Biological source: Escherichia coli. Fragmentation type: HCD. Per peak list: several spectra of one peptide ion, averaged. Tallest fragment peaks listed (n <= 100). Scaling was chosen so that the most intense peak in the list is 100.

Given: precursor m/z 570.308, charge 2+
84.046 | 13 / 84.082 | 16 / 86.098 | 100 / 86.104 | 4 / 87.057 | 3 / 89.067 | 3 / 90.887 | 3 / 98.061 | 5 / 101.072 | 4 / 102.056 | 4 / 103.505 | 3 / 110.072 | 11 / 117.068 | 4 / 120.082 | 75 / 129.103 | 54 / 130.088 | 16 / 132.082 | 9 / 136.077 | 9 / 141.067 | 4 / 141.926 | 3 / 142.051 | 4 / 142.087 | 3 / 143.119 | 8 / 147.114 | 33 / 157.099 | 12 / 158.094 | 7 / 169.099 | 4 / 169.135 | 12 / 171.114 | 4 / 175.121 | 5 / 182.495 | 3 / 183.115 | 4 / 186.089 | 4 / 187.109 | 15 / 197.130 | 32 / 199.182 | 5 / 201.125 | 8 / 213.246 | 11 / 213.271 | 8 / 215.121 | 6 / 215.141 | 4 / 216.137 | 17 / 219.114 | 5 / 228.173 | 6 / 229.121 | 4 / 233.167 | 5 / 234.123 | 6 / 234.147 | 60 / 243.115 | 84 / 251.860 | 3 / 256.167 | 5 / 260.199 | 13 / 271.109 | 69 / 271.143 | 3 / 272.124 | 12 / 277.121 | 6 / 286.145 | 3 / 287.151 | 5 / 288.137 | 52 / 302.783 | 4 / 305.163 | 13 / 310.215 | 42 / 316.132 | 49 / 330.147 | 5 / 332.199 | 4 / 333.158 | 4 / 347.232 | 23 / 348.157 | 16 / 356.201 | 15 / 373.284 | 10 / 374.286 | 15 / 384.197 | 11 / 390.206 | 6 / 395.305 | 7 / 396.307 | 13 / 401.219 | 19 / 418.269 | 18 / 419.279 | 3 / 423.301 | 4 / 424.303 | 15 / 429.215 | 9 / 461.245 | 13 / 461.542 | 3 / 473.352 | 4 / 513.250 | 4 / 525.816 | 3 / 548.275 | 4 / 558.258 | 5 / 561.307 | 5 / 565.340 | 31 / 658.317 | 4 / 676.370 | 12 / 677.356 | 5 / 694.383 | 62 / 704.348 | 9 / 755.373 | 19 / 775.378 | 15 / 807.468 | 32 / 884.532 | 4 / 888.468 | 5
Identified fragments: 147.114 -> y(1) | 234.147 -> y(2) | 347.232 -> y(3) | 418.269 -> y(4) | 565.340 -> y(5) | 694.383 -> y(6) | 807.468 -> y(7) | 186.089 -> b(1) | 333.158 -> b(2) | 129.103 -> y(1)-H2O | 130.088 -> y(1)-NH3 | 216.137 -> y(2)-H2O | 201.125 -> y(4)-NH3^2 | 676.370 -> y(6)-H2O | 677.356 -> y(6)-NH3 | 316.132 -> b(2)-NH3 | 429.215 -> b(3)-NH3 | 558.258 -> b(4)-NH3 | 704.348 -> b(5)-H2O | 775.378 -> b(6)-H2O | 888.468 -> b(7)-H2O | 158.094 -> a(1) | 305.163 -> a(2) | 561.307 -> p-H2O^2 | 219.114 -> FA internal | 277.121 -> EF internal | 330.147 -> EFA-H2O internal | 332.199 -> FAL internal | 348.157 -> EFA internal | 390.206 -> FIE internal | 461.245 -> IEFA internal | 84.046 -> Imm-E-H2O | 84.082 -> Imm-K-NH3 | 86.098 -> Imm-L/I | 101.072 -> Imm-Q | 102.056 -> Imm-E | 120.082 -> Imm-F | 419.279 -> y(4) M+1
Likeliest peptide: [Carbamidomethyl]-QFIEFALSK
ID confidence: almost certain
Molecular formula: C54H82N12O15; Bonds covered: 8 of 8; Protein match: Orotate phosphoribosyltransferase (pyrE, P0A7E3); Residues: 7-15; Stretches of unproven order: none